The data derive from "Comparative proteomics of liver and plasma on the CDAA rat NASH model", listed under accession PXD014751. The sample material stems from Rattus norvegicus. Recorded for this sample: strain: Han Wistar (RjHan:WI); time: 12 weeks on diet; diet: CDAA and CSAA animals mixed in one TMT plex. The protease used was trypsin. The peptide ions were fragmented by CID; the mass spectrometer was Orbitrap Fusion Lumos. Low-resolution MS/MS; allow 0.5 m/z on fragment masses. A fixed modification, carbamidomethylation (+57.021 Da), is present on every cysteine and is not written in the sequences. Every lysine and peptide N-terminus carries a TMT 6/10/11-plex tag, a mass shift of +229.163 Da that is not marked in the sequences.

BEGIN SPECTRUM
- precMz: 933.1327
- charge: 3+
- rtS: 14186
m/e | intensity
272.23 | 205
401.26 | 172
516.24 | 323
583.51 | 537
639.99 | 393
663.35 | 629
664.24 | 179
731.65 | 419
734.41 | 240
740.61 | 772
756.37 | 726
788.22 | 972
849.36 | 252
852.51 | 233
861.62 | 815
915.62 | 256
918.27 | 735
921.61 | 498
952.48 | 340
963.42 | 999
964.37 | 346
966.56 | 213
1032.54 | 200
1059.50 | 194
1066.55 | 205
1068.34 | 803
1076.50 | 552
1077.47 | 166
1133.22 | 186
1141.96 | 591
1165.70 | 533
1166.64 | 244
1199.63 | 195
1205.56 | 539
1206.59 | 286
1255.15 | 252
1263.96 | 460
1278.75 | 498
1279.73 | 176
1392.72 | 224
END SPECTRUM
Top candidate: FYSEPVNVLNSLEINDAFDEPR
Probability: 0.99
Other candidates: none
PTMs: only the fixed ones
Elemental formula: C123[13C]4H190N29[15N]O41
Monoisotopic mass: 2796.3809 Da
Share of listed intensity explained: 90%
Backbone bonds with an ion: 16 of 21
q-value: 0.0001
Taxon: Rattus norvegicus
Peptide ends: one end was not made by the enzyme
Order not fixed by the main ion series: F1-E4, P5-V6, P21-R22
Assigned peaks: 272.23 -> y2; 401.26 -> y3; 516.24 -> y4; 583.51 -> b8(2+); 639.99 -> b9(2+); 663.35 -> y5; 664.24 -> y5 13C; 731.65 -> b11-H2O(2+); 734.41 -> y6; 740.61 -> b11(2+); 756.37 -> b4; 788.22 -> b12-H2O(2+); 849.36 -> y7; 852.51 -> b13-H2O(2+); 861.62 -> b13(2+); 918.27 -> b14(2+); 952.48 -> b6; 963.42 -> y8; 964.37 -> y8 13C; 1032.54 -> b16(2+); 1059.50 -> y9-NH3 or b17-H2O(2+); 1066.55 -> b7; 1068.34 -> b17(2+); 1076.50 -> y9; 1077.47 -> y9 13C; 1141.96 -> b18(2+); 1165.70 -> b8; 1166.64 -> b8 13C; 1205.56 -> y10; 1206.59 -> y10 13C; 1263.96 -> b20(2+); 1278.75 -> b9; 1279.73 -> b9 13C; 1392.72 -> b10